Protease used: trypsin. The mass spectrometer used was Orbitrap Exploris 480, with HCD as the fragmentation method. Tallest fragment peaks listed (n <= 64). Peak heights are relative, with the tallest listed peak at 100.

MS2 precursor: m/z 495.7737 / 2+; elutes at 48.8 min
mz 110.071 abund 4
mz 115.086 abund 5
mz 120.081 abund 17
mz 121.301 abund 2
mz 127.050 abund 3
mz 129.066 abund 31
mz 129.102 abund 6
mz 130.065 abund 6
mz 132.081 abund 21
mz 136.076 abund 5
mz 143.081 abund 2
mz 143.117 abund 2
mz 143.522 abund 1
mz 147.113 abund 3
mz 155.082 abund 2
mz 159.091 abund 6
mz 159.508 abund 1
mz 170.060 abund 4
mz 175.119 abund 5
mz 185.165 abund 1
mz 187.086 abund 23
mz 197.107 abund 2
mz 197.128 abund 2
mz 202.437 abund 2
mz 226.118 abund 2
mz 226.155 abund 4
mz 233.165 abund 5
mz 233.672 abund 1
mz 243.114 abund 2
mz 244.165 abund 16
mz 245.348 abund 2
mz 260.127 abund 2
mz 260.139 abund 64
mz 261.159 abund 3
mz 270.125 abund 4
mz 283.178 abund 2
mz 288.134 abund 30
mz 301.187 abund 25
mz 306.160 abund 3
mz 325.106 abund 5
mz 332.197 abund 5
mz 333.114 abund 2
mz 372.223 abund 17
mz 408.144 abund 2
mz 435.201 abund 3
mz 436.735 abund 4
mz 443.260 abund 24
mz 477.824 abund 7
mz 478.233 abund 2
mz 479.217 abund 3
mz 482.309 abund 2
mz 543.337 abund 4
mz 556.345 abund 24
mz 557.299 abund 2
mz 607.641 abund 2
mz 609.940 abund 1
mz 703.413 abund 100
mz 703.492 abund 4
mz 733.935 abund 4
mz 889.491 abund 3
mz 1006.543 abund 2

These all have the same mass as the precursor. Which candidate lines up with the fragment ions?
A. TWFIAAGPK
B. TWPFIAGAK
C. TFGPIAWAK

(A)
The b and y ion matches total 10 for A, 4 for B and 2 for C.

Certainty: 0.99
Labelled peaks:
m/z 115.086: internal AA-CO
m/z 120.081: imm(F)
m/z 129.066: internal AG
m/z 129.102: y1-H2O
m/z 143.081: internal AA
m/z 147.113: y1
m/z 155.082: internal GP
m/z 159.091: imm(W)
m/z 226.118: internal AGP
m/z 226.155: y2-H2O
m/z 233.165: internal FI-CO
m/z 244.165: y2
m/z 260.139: a2
m/z 261.159: internal FI
m/z 270.125: b2-H2O
m/z 283.178: y3-H2O
m/z 288.134: b2
m/z 301.187: y3
m/z 332.197: internal FIA
m/z 372.223: y4
m/z 435.201: b3
m/z 436.735: y8-NH3^2
m/z 443.260: y5
m/z 556.345: y6
m/z 703.413: y7
m/z 889.491: y8